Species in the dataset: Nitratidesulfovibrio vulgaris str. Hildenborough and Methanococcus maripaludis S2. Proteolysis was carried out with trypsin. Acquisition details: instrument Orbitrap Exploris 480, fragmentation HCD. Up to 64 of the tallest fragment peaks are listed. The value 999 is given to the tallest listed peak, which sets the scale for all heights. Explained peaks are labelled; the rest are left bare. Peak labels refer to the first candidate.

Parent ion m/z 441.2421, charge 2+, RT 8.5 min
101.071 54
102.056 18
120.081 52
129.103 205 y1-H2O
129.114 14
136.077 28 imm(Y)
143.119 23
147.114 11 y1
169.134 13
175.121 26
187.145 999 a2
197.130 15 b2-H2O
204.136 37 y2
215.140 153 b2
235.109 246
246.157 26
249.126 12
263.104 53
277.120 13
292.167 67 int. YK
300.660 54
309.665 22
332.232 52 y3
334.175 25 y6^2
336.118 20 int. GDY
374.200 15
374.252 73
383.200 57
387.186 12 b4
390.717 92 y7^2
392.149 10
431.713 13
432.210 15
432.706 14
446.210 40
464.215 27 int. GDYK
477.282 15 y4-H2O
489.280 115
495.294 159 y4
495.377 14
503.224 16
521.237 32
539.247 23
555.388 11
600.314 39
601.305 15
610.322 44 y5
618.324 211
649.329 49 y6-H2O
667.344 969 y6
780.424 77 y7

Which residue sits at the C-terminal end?
K (lysine).

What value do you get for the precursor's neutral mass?
It comes to 880.470 Da, via (m/z − 1.00728) × 2.

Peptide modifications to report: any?
No, there is none to report.

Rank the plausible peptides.
TLGDYKGK, probability 0.99
Likely also present: DFEDKAR/2 at m/z 440.71, with 175.121 -> y1; 246.157 -> y2; 263.104 -> b2; 374.252 -> y3; 392.149 -> b3; 489.280 -> y4; 618.324 -> y5